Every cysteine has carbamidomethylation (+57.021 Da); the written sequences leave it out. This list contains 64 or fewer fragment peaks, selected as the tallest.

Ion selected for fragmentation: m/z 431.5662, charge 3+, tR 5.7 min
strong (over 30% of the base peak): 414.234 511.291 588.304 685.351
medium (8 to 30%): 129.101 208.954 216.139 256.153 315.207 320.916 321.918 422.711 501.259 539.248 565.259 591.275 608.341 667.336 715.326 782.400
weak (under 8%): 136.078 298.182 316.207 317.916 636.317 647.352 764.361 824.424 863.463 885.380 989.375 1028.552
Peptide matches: {"KADVPPPSADPAK": "very high, 99%"}
Modified residues: none; Calculated monoisotopic mass: 1291.6772 Da; Mass error: -0.3 ppm; Explained intensity: 76%; Backbone bonds with an ion: 7 of 12; Measured neutral mass: 1291.677 Da; Residues whose order the peaks leave open: K1-V4, P11-K13
Annotation: b_4 414.234, y_7 685.351, b_5 511.291, y_6 588.304, y_7-H2O 667.336, y_3 315.207, b_6 608.341, y_8 782.400, y_5 501.259, internal PSADPA 539.248, internal PPPSAD 565.259, y_1-H2O 129.101, b_9 863.463

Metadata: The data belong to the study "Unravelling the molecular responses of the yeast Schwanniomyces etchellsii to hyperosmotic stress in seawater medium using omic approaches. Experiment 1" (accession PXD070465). Sample details: organism: Schwanniomyces etchellsii; strain: CECT 11406; material: yeast cells. Proteolytic enzyme: trypsin. The instrument in this experiment was TripleTOF 6600+.